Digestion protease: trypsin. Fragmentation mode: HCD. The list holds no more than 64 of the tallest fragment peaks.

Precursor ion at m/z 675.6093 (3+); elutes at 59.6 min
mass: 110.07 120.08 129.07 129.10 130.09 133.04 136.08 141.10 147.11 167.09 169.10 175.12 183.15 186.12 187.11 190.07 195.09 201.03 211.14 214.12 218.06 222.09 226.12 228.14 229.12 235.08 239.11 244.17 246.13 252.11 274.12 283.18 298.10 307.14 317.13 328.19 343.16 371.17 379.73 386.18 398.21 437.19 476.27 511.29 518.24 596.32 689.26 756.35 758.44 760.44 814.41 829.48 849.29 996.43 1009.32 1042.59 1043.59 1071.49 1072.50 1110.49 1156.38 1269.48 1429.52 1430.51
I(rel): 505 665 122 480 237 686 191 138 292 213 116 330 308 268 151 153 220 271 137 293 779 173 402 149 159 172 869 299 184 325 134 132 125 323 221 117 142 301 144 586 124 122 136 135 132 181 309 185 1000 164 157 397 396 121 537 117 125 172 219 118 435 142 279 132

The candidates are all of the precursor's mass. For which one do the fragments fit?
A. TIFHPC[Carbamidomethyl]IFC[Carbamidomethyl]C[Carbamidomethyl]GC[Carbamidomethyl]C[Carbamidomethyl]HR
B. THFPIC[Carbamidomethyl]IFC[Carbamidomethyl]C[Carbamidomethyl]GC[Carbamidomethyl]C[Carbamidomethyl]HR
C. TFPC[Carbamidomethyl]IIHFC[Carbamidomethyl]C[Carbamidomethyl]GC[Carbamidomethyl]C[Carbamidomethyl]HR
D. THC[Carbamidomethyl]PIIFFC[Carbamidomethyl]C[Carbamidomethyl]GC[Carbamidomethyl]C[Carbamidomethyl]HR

Which one? B, THFPIC[Carbamidomethyl]IFC[Carbamidomethyl]C[Carbamidomethyl]GC[Carbamidomethyl]C[Carbamidomethyl]HR.

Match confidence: 0.99
Peak identities: H immonium 110.07, F immonium 120.08, C(cam) immonium 133.04, y1 175.12, b2 239.11, internal PIC[Carbamidomethyl] 371.17, b3 386.18, internal FPIC[Carbamidomethyl] 518.24, b5 596.32, y5 689.26, b6 756.35, y6 849.29, y7 1009.32, y8 1156.38, y9 1269.48, y10 1429.52